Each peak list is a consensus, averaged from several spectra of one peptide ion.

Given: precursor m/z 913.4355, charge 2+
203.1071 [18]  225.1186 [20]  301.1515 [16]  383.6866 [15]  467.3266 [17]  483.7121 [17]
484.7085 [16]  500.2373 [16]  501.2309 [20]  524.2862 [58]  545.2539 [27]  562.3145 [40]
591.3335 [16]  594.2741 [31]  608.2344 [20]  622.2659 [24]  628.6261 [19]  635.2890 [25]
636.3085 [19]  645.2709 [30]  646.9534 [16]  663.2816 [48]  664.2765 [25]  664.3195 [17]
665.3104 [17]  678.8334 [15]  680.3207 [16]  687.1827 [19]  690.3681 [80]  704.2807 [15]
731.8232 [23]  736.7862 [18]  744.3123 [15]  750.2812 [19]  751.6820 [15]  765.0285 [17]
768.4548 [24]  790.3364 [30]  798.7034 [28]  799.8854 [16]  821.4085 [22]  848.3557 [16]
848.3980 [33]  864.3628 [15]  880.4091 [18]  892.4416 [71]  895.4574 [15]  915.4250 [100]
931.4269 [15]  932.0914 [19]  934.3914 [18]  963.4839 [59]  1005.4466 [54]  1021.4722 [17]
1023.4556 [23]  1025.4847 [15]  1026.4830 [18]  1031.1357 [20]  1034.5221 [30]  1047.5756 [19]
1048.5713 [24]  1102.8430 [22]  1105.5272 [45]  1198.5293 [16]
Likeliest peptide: ELEQYEAAAMGATGTGVK - 0.90
Modifications: none; Chemical formula: C77H124N20O29S; Matched intensity: 33%; Order not shown by the fragments: E1-Q4, G11-A12, T13-K18
Assignments:
- y6+, 562.3145
- y8+ +GA, 690.3681
- y9+ +M, 821.4085
- y10+ +A, 892.4416
- y11+ +A, 963.4839
- y12+ +A, 1034.5221
- b4+, 500.2373
- b5+ +Y, 663.2816
- b8+ +EAA, 934.3914
- b9+ +A, 1005.4466
- b2-H2O+, 225.1186
- b5-H2O+, 645.2709
- a5+, 635.2890
- b5+ iso1, 664.2765

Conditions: Organism(s): Zea mays. The peptide ions were fragmented by CID.